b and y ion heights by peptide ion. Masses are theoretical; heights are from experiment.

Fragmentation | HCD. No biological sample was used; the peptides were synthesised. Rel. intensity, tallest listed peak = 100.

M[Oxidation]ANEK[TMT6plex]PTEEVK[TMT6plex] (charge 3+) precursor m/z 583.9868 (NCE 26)
219.080	24 b2
333.123	7 b3
376.276	28 y1
410.215	97 b5^2
458.742	7 b6^2
462.165	8 b4
466.269	74 y6^2
475.344	22 y2
509.265	8 b7^2
573.787	15 b8^2
604.387	28 y3
638.308	14 b9^2
644.897	27 y7^2
687.842	8 b10^2
709.419	18 y8^2
733.429	17 y4
766.440	32 y9^2
801.959	7 y10^2
819.423	38 b5
834.477	11 y5
931.530	100 y6

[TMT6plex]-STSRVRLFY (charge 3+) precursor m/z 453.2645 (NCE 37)
182.081	100 y1
317.202	37 b1
329.150	30 y2
331.195	44 b4^2
380.729	15 b5^2
418.250	52 b2
427.256	7 y6^2
458.780	19 b6^2
505.282	30 b3
515.322	7 b7^2
521.296	26 y8^2
588.856	4 b8^2
598.335	30 y4
697.403	56 y5
760.451	19 b5

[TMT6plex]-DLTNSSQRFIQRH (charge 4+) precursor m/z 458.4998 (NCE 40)
156.077	19 y1
312.178	2 y2
345.197	100 b1
428.749	2 y6^2
440.236	6 y3
458.281	37 b2
492.778	5 y7^2
536.294	6 y8^2
553.320	2 y4
559.329	9 b3
579.810	6 y9^2
636.831	3 y10^2
673.372	3 b4
700.389	2 y5

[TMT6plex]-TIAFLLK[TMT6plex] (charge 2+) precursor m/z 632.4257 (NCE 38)
331.218	99 b1
376.276	100 y1
444.302	67 b2
489.360	76 y2
515.339	76 b3
602.444	52 y3
662.407	77 b4
749.512	53 y4
775.492	63 b5
820.549	62 y5
888.576	25 b6
933.633	33 y6